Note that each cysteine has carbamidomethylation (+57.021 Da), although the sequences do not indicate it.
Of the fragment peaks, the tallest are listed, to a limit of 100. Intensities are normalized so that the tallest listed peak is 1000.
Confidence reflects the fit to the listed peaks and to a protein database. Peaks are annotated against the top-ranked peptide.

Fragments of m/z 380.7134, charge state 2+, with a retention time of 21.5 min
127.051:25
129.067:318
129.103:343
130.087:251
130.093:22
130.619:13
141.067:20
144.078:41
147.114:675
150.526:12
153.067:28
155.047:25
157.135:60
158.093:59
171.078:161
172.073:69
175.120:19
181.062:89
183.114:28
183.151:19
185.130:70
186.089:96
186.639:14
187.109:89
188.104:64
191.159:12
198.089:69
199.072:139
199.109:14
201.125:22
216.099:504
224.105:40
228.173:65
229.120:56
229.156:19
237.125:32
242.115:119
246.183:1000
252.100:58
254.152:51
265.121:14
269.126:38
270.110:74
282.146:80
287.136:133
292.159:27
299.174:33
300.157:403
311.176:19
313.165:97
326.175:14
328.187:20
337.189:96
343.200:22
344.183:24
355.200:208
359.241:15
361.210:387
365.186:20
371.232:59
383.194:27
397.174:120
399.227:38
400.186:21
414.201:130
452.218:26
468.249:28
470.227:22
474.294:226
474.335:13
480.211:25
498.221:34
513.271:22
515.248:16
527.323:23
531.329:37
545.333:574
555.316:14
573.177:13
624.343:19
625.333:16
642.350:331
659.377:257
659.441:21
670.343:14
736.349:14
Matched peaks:
147.114  y1 +K
246.183  y2 +V
361.210  y3 +D
474.294  y4 +L
545.333  y5 +A
659.377  y6 +N
216.099  b2 +TN
287.136  b3 +A
515.248  b5 +LD
129.103  y1-18
130.087  y1-17
228.173  y2-18
229.156  y2-17
343.200  y3-18
344.183  y3-17
527.323  y5-18
642.350  y6-17
198.089  b2-18
199.072  b2-17
269.126  b3-18
270.110  b3-17
383.194  b4-17
498.221  b5-17
188.104  a2
157.135  internal-AL-28
158.093  internal-NA-28
185.130  internal-AL
186.089  internal-NA
201.125  internal-LD-28
229.120  internal-LD
299.174  internal-NAL
300.157  internal-ALD
328.187  internal-LDV
399.227  internal-ALDV
414.201  internal-NALD
Proposed sequence: TNALDVK
Posterior probability: 0.99
Bonds covered: 6 of 6
Protein match: Protein 4.1 homolog isoform X1 (LOC113494423, A0A7E5VJS5)
Organism: Trichoplusia ni
Precursor neutral mass: 759.412 Da
Residues the ladder does not order: none

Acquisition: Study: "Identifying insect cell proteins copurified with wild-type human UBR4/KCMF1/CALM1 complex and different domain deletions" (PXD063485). Source species: Trichoplusia ni. Digestion: trypsin. Spectra were acquired by HCD fragmentation; the instrument was Orbitrap Exploris 480.